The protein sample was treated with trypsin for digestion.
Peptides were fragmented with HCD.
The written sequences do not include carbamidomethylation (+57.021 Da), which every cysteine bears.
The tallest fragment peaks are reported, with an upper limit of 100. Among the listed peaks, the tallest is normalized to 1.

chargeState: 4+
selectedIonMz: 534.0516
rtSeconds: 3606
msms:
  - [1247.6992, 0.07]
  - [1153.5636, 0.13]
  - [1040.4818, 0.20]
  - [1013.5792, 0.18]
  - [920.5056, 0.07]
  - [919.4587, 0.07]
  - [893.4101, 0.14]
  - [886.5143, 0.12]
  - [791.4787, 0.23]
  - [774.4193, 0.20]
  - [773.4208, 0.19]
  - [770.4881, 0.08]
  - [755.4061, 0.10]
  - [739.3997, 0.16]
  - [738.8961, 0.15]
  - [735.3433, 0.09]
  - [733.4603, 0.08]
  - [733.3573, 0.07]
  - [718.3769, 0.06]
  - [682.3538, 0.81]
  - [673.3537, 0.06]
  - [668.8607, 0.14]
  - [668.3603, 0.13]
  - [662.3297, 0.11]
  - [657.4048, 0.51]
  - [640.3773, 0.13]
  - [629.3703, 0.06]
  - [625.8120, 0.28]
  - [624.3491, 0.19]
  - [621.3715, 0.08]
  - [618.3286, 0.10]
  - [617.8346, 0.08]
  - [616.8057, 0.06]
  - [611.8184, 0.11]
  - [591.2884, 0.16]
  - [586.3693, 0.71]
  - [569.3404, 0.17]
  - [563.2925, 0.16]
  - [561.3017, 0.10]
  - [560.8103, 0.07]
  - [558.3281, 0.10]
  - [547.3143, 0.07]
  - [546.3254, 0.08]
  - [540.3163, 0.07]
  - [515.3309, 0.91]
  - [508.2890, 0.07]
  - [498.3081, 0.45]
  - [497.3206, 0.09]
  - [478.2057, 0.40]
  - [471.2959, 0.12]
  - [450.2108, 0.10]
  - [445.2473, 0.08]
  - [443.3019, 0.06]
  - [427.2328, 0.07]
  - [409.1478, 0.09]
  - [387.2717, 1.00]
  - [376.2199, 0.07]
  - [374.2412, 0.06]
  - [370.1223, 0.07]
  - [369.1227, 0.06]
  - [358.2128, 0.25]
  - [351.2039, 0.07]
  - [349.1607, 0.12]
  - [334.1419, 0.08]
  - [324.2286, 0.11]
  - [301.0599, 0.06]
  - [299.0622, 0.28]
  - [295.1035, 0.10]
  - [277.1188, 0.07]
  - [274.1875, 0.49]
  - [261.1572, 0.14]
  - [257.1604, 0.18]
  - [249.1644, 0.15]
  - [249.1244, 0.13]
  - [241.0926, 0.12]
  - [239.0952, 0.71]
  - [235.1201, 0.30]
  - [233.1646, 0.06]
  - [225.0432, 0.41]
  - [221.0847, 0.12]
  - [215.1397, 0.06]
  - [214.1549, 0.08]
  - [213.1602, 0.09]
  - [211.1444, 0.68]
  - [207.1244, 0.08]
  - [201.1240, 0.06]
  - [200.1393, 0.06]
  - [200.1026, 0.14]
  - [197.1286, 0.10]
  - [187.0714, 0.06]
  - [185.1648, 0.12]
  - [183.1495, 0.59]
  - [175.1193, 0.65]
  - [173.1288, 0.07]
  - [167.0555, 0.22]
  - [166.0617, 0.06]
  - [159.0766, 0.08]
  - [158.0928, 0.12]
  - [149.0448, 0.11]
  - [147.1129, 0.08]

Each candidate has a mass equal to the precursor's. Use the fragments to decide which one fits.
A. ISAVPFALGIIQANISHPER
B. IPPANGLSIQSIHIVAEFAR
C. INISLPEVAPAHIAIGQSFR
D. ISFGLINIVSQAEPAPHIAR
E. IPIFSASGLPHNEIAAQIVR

E fits best.

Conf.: 99%
Interpreted peaks: {"y1-17": 158.09, "internal SA": 159.08, "y1": 175.12, "a2": 183.15, "internal IV-28": 185.16, "internal AQ": 200.10, "internal PH-28": 207.12, "b2": 211.14, "internal IV": 213.16, "internal PH": 235.12, "y2-17": 257.16, "y2": 274.19, "b3": 324.23, "internal PHN": 349.16, "internal PIF": 358.21, "y3": 387.27, "a4": 443.30, "internal PIFS": 445.25, "b4": 471.30, "internal PHNE": 478.21, "y4-18": 497.32, "y4-17": 498.31, "y4": 515.33, "b5-18": 540.32, "b5": 558.33, "b11^2": 560.81, "y5-17": 569.34, "y5": 586.37, "internal PHNEI": 591.29, "b12^2": 617.83, "y11^2": 624.35, "b6": 629.37, "y6-17": 640.38, "y6": 657.40, "internal PHNEIA": 662.33, "b13-18^2": 673.35, "b13^2": 682.35, "b14^2": 738.90, "b14^2 isotope": 739.40, "b8-18": 755.41, "y7": 770.49, "b8": 773.42, "b15^2": 774.42, "b9": 886.51, "y9": 1013.58, "y11": 1247.70}
Looks chimeric with: FEGLLGLYR, 2+, precursor 534.30. Ions: b2 277.12, b3 334.14, y4 508.29, y5 621.37, y7 791.48